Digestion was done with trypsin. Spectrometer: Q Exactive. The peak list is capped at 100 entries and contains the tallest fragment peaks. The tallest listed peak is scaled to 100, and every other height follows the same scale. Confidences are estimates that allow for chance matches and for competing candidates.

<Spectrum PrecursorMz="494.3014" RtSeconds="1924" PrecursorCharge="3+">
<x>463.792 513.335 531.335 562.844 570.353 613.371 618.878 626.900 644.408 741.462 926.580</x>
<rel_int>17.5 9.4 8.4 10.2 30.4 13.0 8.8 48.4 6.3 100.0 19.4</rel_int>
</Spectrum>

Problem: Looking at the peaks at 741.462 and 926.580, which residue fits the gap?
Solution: The gap comes to 185.118. The residue that fits is lysine (K) with carbamidomethylation, residue mass 185.116.

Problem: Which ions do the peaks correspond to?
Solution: 531.335 y4; 644.408 y5 +L; 741.462 y6 +P; 926.580 y7 +K[+57.0215]; 463.792 y7(2+); 513.335 y8(2+) +V; 570.353 y9(2+) +N; 626.900 y10(2+) +I

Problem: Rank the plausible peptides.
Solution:
1. DIINVK[+57.0215]PLIDRK | strong, 90%

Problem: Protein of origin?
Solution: Oxygen-evolving enhancer protein 3-1, chloroplastic (PSBQ1, Q9XFT3), residues 133 to 144 (shared; other genes: 3).

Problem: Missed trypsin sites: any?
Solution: The sequence shows 1: after R11.